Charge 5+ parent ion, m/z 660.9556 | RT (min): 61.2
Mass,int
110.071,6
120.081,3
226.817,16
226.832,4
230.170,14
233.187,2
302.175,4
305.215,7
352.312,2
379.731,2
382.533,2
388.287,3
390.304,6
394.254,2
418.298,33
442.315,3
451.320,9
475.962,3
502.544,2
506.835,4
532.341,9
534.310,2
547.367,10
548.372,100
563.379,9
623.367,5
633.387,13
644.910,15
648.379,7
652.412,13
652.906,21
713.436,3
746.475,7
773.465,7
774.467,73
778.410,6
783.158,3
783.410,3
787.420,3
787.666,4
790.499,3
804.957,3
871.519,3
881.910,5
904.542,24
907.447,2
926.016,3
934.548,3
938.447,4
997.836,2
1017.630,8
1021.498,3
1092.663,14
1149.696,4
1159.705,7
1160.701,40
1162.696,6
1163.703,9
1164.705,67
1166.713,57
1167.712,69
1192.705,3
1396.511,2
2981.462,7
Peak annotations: 110.071 [immonium H], 120.081 [immonium F], 305.215 [intact tag], 390.304 [a1+], 418.298 [b1+], 442.315 [y2++], 451.320 [y1+], 475.962 [y6+++], 506.835 [y3++], 563.379 [y4++], 623.367 [y11+++], 644.910 [y5++], 713.436 [y6++], 778.410 [b4+], 881.910 [b13++], 907.447 [b5+], 934.548 [y11++], 938.447 [b14++], 1021.498 [b6+]
Interpretation: [+304.2071]-IMNDENFQHGGTNIHYLEK[+304.2071]K[+304.2071]
Estimated confidence: 98%
Chemical formula: C128[13C]21H233N33[15N]6O42S; Theoretical neutral mass: 3299.7543 Da; Bond coverage: 12 of 19; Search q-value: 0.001; Residues whose order the peaks leave open: M2-D4, F7-H9, G10-N13

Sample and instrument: The proteins had been digested by trypsin. Data acquired on Orbitrap Fusion Lumos.